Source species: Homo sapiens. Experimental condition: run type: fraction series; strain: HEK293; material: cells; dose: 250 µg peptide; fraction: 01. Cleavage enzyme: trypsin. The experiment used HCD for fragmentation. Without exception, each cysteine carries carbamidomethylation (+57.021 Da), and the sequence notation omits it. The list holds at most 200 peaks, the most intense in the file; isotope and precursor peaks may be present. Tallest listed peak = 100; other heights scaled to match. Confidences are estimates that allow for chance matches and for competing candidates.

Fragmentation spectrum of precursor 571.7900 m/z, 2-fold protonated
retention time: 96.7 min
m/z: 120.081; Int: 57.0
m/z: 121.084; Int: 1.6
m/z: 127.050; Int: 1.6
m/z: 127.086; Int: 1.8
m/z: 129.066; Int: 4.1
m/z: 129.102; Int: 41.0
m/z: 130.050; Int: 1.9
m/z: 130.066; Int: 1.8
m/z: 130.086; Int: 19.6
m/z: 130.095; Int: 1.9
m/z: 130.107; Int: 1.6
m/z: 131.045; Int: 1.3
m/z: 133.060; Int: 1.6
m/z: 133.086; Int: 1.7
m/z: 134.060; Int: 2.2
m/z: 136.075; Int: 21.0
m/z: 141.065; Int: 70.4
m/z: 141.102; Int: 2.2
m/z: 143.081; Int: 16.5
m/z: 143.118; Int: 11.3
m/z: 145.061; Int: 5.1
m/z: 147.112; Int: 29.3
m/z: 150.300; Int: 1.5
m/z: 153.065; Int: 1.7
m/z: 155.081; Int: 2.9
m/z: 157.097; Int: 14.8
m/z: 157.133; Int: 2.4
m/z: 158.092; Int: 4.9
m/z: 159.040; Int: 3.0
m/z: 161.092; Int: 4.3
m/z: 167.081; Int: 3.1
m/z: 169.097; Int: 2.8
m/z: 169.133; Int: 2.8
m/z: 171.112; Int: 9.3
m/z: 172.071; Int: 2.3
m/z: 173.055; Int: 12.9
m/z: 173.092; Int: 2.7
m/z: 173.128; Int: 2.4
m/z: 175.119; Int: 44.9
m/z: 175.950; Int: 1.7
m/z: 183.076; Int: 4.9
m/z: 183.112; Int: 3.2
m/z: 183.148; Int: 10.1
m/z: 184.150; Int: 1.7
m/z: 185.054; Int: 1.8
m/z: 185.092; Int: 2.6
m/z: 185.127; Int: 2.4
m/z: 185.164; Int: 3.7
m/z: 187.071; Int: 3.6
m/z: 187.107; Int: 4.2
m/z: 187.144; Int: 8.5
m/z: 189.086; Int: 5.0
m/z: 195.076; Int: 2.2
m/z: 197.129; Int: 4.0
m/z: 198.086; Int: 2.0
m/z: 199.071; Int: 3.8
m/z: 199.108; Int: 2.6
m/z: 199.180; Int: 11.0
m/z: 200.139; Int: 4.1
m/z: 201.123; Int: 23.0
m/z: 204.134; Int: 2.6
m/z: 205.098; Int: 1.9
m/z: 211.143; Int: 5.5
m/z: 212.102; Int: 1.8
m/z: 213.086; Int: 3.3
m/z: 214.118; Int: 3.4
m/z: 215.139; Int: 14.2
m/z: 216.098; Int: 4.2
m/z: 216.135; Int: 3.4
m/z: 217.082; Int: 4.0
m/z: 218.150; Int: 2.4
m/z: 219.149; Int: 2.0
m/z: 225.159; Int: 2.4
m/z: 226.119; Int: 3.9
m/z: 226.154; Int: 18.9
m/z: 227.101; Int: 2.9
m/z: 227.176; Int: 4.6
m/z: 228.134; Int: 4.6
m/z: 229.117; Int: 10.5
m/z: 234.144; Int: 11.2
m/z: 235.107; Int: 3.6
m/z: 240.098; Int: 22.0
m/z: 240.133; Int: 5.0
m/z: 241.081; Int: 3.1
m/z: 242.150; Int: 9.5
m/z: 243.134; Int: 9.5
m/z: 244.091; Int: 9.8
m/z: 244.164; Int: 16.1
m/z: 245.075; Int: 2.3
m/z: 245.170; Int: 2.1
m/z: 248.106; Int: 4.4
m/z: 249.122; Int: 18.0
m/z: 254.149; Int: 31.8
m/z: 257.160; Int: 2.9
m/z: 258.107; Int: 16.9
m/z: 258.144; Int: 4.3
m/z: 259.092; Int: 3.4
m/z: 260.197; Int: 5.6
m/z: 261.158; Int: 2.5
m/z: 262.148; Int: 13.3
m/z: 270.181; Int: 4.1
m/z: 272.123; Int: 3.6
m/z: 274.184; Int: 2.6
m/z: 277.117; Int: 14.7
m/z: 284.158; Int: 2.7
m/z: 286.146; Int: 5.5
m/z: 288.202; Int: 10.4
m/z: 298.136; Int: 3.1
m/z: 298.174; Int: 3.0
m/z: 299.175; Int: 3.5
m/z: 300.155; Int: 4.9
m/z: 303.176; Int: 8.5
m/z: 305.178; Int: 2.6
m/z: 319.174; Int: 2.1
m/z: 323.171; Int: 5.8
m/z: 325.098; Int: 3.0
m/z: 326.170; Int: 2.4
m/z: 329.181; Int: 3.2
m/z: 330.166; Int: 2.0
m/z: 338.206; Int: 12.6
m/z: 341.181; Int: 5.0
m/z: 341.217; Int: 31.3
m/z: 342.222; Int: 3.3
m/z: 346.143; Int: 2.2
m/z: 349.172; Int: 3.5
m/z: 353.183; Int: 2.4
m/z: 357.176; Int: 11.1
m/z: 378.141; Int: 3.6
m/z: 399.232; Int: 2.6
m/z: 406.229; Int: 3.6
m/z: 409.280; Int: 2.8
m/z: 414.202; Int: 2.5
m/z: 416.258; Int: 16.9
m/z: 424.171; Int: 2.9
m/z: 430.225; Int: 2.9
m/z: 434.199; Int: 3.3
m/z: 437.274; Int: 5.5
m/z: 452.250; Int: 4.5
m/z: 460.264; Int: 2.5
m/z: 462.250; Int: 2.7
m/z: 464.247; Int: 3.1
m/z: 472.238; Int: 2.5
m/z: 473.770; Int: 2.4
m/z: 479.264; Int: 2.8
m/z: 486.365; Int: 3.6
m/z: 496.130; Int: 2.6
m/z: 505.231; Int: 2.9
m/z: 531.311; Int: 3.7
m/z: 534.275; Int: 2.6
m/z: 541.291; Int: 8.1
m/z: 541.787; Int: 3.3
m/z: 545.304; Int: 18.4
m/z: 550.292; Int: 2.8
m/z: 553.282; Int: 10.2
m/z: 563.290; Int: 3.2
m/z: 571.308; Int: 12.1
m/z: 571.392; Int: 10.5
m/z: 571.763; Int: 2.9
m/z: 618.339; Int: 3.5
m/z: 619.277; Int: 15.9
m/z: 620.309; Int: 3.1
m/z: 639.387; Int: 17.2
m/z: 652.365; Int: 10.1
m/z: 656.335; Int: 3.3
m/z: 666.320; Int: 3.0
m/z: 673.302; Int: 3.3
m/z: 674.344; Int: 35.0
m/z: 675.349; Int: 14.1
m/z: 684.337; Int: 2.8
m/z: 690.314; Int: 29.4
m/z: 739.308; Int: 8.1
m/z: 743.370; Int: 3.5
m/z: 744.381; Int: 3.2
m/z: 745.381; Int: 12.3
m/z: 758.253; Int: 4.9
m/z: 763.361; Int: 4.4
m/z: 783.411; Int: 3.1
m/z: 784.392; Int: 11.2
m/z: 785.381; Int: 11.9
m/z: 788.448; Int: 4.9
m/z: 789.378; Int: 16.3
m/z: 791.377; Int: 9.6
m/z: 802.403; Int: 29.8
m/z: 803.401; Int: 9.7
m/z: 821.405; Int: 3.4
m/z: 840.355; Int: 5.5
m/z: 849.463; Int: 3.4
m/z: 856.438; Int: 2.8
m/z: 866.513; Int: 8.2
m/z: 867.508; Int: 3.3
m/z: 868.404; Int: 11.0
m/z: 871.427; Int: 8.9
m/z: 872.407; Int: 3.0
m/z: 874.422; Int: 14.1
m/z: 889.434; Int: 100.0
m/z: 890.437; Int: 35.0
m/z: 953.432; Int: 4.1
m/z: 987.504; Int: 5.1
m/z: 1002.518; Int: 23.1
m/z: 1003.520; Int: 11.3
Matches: {"(carb)-PLSQEELQR": "99%"}
Modifications: carbamylation on the N-terminus
Chemical formula: C47H79N15O18
Bond coverage: 8 of 8
Organism: Homo sapiens
Neutral mass: 1141.565 Da
Residues whose order the peaks leave open: none
Matched peaks: 141.065 b1; 158.092 y1-NH3; 175.119 y1; 226.154 a2; 254.149 b2; 286.146 y2-NH3; 303.176 y2; 323.171 b3-H2O; 329.181 int(LSQ); 341.181 b3; 399.232 y3-NH3; 416.258 y3; 545.304 y4; 656.335 y5-H2O; 674.344 y5; 675.349 y5 iso1; 784.392 y6-H2O; 785.381 y6-NH3; 802.403 y6; 803.401 y6 iso1; 871.427 y7-H2O; 872.407 y7-NH3; 889.434 y7; 890.437 y7 iso1; 1002.518 y8; 1003.520 y8 iso1